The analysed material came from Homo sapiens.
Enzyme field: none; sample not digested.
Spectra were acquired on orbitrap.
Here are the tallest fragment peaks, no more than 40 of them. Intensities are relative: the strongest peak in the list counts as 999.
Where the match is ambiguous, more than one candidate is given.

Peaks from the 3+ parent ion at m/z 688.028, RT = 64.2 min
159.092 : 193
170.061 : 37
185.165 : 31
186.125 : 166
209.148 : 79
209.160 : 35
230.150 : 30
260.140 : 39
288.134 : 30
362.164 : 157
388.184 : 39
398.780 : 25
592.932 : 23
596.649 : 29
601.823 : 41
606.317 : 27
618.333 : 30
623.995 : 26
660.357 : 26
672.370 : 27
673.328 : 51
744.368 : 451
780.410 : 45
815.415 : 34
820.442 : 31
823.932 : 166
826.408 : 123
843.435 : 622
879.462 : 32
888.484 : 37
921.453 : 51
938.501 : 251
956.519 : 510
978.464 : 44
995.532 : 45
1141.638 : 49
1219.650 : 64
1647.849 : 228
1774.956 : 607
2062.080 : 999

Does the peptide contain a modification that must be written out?
No modification to report.

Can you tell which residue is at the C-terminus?
Asparagine (N).

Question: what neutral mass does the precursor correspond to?
Subtract 1.00728 from the m/z and multiply the result by 3: 2061.062 Da.

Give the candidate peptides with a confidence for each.
WTKSAEAFGKIVAERPGTN (confidence 99%)

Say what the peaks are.
y4 (388.184); y6 (673.328); y7 (744.368); y8 (843.435); y9 (956.519); y11 (1141.638); y15++ (780.410); y16++ (823.932); y17 (1774.956); y18++ (938.501); b2 (288.134); b8 (921.453); b9 (978.464); b11 (1219.650); y8-NH3 (826.408); y16-NH3++ (815.415); y17-NH3++ (879.462); a2 (260.140); precursor (2062.080); internal-GK (186.125); internal-TK (230.150); Imm-W (159.092)

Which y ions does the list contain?
y4, y6, y7, y8, y9, y11, y15, y16, y17 and y18.

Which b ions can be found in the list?
b2, b8, b9 and b11.

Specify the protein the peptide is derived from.
Transcription intermediary factor 1-beta (TRIM28, Q13263), residues 398 to 416.